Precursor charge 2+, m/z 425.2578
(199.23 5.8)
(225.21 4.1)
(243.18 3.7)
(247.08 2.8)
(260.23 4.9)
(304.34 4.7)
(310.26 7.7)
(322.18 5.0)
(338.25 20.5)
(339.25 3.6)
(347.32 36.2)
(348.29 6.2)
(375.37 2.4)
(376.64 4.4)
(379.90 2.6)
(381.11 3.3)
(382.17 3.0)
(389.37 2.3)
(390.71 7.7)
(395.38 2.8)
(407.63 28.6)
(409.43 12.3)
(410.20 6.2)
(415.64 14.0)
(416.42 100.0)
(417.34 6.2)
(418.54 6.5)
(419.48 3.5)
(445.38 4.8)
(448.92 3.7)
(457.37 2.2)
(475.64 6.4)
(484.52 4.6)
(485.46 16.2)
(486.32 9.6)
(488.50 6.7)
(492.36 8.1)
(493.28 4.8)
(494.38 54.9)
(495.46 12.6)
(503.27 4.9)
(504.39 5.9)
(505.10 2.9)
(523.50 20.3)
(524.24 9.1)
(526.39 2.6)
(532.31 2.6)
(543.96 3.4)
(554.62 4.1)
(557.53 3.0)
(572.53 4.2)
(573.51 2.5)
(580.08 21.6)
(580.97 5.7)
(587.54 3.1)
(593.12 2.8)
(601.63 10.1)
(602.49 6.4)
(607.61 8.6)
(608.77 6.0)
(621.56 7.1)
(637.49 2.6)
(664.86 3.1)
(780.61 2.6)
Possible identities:
- ELIFSIK - 95%
Mods: none | Chemical formula: C41H68N8O11 | Calculated monoisotopic mass: 848.5008 Da | Error: +0.3 ppm | Source protein: 4-alpha-glucanotransferase (SELMODRAFT_268243, D8S7D7) | Residues: 901-907
Identified fragments: 225.21 b2-H2O, 260.23 y2, 338.25 b3-H2O, 347.32 y3, 416.42 prec-H2O^2, 485.46 b4-H2O, 494.38 y4, 495.46 y4+i, 503.27 b4, 607.61 y5

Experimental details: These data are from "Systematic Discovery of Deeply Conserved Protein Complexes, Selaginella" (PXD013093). The sample was obtained from Selaginella moellendorffii. Conditions of this sample: run type: fraction series; material: green tissue; extract: native protein extract, size exclusion chromatography; fraction: SEC fraction 04. Enzyme used for proteolysis: trypsin. Acquisition instrument: Orbitrap Fusion Lumos. Fragment tolerance: 0.5 m/z.